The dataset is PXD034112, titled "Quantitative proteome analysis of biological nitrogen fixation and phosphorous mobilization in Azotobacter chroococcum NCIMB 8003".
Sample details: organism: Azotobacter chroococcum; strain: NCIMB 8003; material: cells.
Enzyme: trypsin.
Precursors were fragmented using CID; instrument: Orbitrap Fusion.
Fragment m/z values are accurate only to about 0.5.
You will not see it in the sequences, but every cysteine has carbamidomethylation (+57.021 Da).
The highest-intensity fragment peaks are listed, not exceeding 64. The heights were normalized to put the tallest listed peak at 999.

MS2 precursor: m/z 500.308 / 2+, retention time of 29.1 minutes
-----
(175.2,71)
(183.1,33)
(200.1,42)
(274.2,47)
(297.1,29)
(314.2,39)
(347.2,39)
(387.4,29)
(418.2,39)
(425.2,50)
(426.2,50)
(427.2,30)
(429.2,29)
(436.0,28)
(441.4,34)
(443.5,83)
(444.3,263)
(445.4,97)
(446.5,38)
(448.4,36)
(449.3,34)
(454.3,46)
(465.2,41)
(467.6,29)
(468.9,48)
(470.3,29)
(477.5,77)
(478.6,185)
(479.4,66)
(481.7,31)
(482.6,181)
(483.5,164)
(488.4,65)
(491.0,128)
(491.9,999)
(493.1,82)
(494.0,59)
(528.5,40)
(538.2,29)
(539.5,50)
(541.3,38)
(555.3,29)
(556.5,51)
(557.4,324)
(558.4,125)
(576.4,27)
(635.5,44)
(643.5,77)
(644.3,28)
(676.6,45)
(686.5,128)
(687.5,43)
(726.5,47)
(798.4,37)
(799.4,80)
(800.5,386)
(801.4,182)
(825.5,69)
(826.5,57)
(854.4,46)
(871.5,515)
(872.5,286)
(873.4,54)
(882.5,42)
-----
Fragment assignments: y1 +R (175.2), y2 +V (274.2), y3 +L (387.4), y4 +G (444.3), y5 +L (557.4), y6 +E (686.5), y7 +N (800.5), y8 +A (871.5), b2 +KA (200.1), b3 +N (314.2), b7 (726.5), b8 +V (825.5), b2-NH3 (183.1), b3-NH3 (297.1), b4-H2O (425.2), y4 isotope (445.4), y5 isotope (558.4), y6 isotope (687.5), y7 isotope (801.4), y8 isotope (872.5)
Interpretation: KANELGLVR (confidence 99%)
Chemical formula: C43H78N14O13
Monoisotopic mass: 998.5873 Da
Share of listed intensity explained: 45%